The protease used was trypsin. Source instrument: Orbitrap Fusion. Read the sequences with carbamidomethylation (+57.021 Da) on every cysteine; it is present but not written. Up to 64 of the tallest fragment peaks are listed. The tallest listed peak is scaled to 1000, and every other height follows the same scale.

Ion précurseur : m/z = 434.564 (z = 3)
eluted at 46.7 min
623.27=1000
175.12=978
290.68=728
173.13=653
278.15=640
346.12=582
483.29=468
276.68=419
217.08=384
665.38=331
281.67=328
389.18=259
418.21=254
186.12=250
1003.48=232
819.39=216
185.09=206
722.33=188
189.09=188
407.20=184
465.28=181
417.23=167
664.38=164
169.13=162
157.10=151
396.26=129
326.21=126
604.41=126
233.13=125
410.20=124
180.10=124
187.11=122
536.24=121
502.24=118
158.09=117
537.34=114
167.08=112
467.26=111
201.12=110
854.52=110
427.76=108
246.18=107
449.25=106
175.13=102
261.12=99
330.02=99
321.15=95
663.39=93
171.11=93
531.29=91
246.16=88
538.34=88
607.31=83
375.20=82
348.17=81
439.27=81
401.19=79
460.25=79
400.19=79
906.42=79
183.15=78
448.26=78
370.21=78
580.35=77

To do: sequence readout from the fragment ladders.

Precursor: m/z 434.564; charge: 3+; neutral mass: 1300.670 Da.

y ions, from the C-terminus, starting at water plus a proton (19.018):
y2 278.15: +259.13 = a gap, perhaps K + M
y3 407.20: +129.05 = E
y4 536.24: +129.04 = E
y5 623.27: +87.03 = S
y6 722.33: +99.06 = V
y7 819.39: +97.06 = P
y8 906.42: +87.03 = S
y9 1003.48: +97.06 = P
From the end of the y ladder to the whole peptide (MH+): 298.20 = a gap of unknown composition

In the b series, reading runs from the N-terminus and begins at a proton (1.007):
b2 171.11: +170.10 = a gap, perhaps A + V, or G + L/I
b4 396.26: +225.15 = a gap, perhaps K + P
b5 483.29: +87.03 = S
b6 580.35: +97.06 = P

The complement of y 1003.48 lies 128.09 from b 171.11: K

Putting the steps together: [170.10]KPSPVSEE[259.13]. This is not a full sequence.

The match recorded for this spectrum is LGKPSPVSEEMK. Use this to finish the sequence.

LG weighs 170.106, for the gap of 170.10.
MK weighs 259.135, for the gap of 259.13.
Total: 1300.670 Da calculated, 1300.670 Da from the precursor.

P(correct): 0.99
Fragment assignments:
| m/z | ion |
|---|---|
| 157.10 | int PS-CO |
| 167.08 | int PS-H2O |
| 171.11 | b2 |
| 185.09 | int PS |
| 186.12 | int GK |
| 187.11 | int VS |
| 189.09 | int SE-CO |
| 217.08 | int SE |
| 261.12 | y2-NH3 |
| 278.15 | y2 |
| 281.67 | b6-H2O²⁺ |
| 290.68 | b6²⁺ |
| 346.12 | int SEE |
| 370.21 | int GKPS |
| 389.18 | y3-H2O |
| 396.26 | b4 |
| 401.19 | y7-H2O²⁺ |
| 407.20 | y3 |
| 410.20 | y7²⁺ |
| 465.28 | b5-H2O |
| 483.29 | b5 |
| 502.24 | y9²⁺ |
| 536.24 | y4 |
| 580.35 | b6 |
| 623.27 | y5 |
| 722.33 | y6 |
| 819.39 | y7 |
| 906.42 | y8 |
| 1003.48 | y9 |